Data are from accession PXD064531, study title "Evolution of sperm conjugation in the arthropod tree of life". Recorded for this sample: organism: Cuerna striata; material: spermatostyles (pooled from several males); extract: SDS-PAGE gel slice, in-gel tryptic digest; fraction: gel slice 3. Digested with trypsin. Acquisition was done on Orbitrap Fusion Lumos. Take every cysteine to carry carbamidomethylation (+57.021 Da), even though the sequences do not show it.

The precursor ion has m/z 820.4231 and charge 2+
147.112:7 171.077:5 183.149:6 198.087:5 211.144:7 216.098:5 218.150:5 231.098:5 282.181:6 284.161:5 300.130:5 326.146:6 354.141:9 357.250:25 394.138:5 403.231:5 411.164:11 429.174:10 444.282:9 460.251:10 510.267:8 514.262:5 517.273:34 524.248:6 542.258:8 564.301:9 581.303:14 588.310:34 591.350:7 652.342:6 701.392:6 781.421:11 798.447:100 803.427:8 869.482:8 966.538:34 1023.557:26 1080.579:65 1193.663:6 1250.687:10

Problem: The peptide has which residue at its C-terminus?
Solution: Lysine, i.e. K.

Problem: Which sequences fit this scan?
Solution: GGTSSGIGGPAPLAGGNAAK (0.99)

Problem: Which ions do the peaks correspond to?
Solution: 147.112 is y(1), 183.149 is internal-PL-CO, 198.087 is b(3)-H2O, 211.144 is internal-PL, 216.098 is b(3), 218.150 is y(2), 282.181 is internal-APL, 300.130 is internal-AGGN, 403.231 is y(4), 429.174 is b(6)-H2O, 460.251 is y(5), 510.267 is internal-PLAGGN, 517.273 is y(6), 542.258 is b(7)-H2O, 588.310 is y(7), 701.392 is y(8), 781.421 is y(9)-NH3, 798.447 is y(9), 869.482 is y(10), 966.538 is y(11), 1023.557 is y(12), 1080.579 is y(13), 1193.663 is y(14), 1250.687 is y(15)

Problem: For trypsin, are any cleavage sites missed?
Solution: Missed sites: 0.

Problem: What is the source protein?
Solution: RRM domain-containing protein (g.17551, A0A1B6FGH5, Cuerna arida), residues 109 to 128; it is shared, with other genes numbering 3.